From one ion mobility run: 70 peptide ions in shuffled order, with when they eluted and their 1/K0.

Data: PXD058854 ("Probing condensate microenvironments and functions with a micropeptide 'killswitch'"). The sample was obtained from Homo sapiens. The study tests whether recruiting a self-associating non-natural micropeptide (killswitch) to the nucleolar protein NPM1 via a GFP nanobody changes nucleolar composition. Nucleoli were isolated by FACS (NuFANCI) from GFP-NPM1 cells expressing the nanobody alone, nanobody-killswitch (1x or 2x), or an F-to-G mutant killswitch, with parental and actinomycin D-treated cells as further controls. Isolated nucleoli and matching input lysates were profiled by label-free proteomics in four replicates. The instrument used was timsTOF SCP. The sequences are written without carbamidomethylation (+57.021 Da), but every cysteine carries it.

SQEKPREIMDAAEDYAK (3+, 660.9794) RT 27.3 min; 1/K0 = 0.908
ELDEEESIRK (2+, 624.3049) RT 14.9 min; 1/K0 = 0.921
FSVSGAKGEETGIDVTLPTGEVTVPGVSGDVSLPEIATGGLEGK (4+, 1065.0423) RT 58.2 min; 1/K0 = 1.154
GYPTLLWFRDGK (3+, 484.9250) RT 44.6 min; 1/K0 = 0.782
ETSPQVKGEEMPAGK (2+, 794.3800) RT 15.4 min; 1/K0 = 1.023
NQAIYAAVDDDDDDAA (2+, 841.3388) RT 29.9 min; 1/K0 = 1.056
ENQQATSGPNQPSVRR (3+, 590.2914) RT 11.7 min; 1/K0 = 0.809
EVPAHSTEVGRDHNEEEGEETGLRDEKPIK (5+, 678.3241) RT 16.9 min; 1/K0 = 0.922
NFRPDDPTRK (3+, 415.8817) RT 12.5 min; 1/K0 = 0.717
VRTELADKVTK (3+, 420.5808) RT 14.0 min; 1/K0 = 0.753
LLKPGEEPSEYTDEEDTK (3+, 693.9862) RT 22.7 min; 1/K0 = 0.881
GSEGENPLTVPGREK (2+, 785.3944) RT 20.6 min; 1/K0 = 1.042
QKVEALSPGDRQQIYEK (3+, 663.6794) RT 19.6 min; 1/K0 = 0.934
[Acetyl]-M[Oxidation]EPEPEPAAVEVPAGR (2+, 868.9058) RT 32.0 min; 1/K0 = 1.075
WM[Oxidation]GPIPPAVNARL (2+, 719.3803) RT 42.7 min; 1/K0 = 1.002
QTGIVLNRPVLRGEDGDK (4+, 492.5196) RT 26.6 min; 1/K0 = 0.850
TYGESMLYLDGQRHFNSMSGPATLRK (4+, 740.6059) RT 35.7 min; 1/K0 = 0.988
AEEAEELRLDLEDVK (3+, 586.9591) RT 38.2 min; 1/K0 = 0.867
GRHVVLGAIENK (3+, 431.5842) RT 17.7 min; 1/K0 = 0.761
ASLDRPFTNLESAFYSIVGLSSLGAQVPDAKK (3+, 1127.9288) RT 62.7 min; 1/K0 = 1.345
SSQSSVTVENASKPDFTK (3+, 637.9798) RT 21.2 min; 1/K0 = 0.849
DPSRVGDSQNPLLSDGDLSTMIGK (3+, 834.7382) RT 44.4 min; 1/K0 = 0.939
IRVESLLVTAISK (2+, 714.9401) RT 43.5 min; 1/K0 = 1.029
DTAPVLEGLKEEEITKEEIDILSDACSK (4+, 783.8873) RT 51.1 min; 1/K0 = 1.001
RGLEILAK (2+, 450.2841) RT 24.6 min; 1/K0 = 0.831
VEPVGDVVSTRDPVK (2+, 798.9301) RT 26.3 min; 1/K0 = 1.098
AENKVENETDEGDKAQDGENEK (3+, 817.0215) RT 11.3 min; 1/K0 = 0.916
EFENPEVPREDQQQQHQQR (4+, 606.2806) RT 17.4 min; 1/K0 = 0.857
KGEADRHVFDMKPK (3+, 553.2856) RT 14.8 min; 1/K0 = 0.811
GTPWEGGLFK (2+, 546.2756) RT 39.9 min; 1/K0 = 0.836
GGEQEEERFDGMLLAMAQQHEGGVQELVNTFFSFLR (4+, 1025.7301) RT 64.4 min; 1/K0 = 1.108
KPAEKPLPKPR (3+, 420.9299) RT 11.0 min; 1/K0 = 0.807
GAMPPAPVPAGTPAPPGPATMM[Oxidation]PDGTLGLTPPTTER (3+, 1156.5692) RT 50.8 min; 1/K0 = 1.099
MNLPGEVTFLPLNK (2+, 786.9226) RT 50.6 min; 1/K0 = 1.041
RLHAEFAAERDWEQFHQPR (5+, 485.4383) RT 29.2 min; 1/K0 = 0.815
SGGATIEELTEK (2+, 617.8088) RT 26.7 min; 1/K0 = 0.900
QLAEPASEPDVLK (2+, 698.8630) RT 29.5 min; 1/K0 = 0.992
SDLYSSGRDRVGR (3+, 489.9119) RT 14.2 min; 1/K0 = 0.791
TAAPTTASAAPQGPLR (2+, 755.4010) RT 22.2 min; 1/K0 = 1.004
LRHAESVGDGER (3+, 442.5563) RT 10.9 min; 1/K0 = 0.790
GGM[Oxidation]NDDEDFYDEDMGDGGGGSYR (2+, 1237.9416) RT 28.7 min; 1/K0 = 1.231
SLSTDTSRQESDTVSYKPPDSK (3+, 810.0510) RT 19.2 min; 1/K0 = 1.052
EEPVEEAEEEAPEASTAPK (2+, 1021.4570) RT 26.0 min; 1/K0 = 1.152
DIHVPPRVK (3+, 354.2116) RT 17.6 min; 1/K0 = 0.666
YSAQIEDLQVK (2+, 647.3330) RT 30.3 min; 1/K0 = 0.948
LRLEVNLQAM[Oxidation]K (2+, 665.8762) RT 31.0 min; 1/K0 = 0.993
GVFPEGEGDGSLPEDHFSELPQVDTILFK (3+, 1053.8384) RT 56.9 min; 1/K0 = 1.066
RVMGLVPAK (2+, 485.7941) RT 21.0 min; 1/K0 = 0.851
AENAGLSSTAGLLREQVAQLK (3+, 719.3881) RT 42.7 min; 1/K0 = 0.968
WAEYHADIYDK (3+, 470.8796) RT 25.7 min; 1/K0 = 0.807
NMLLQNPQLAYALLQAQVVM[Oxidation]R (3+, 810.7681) RT 59.3 min; 1/K0 = 1.091
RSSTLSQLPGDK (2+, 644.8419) RT 17.5 min; 1/K0 = 0.946
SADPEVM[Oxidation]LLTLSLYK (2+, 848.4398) RT 52.9 min; 1/K0 = 1.083
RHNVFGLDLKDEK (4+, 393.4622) RT 25.6 min; 1/K0 = 0.758
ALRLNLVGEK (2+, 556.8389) RT 30.0 min; 1/K0 = 0.913
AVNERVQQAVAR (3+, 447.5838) RT 14.8 min; 1/K0 = 0.796
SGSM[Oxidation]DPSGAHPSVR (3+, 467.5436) RT 11.5 min; 1/K0 = 0.823
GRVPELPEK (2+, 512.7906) RT 18.5 min; 1/K0 = 0.832
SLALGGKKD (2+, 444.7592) RT 13.4 min; 1/K0 = 0.840
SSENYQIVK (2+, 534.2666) RT 18.7 min; 1/K0 = 0.854
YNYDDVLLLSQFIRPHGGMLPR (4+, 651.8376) RT 56.5 min; 1/K0 = 0.988
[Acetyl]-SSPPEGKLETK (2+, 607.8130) RT 15.8 min; 1/K0 = 0.939
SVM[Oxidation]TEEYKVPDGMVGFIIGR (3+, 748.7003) RT 48.7 min; 1/K0 = 0.884
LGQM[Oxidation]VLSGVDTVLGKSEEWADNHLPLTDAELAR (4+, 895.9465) RT 58.5 min; 1/K0 = 1.066
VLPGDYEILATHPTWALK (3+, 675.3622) RT 47.5 min; 1/K0 = 0.983
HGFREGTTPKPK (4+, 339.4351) RT 11.0 min; 1/K0 = 0.694
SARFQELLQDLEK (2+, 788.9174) RT 44.4 min; 1/K0 = 1.032
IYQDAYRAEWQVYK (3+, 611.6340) RT 32.2 min; 1/K0 = 0.859
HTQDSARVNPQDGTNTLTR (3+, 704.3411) RT 15.6 min; 1/K0 = 0.909
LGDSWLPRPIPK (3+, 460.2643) RT 37.0 min; 1/K0 = 0.795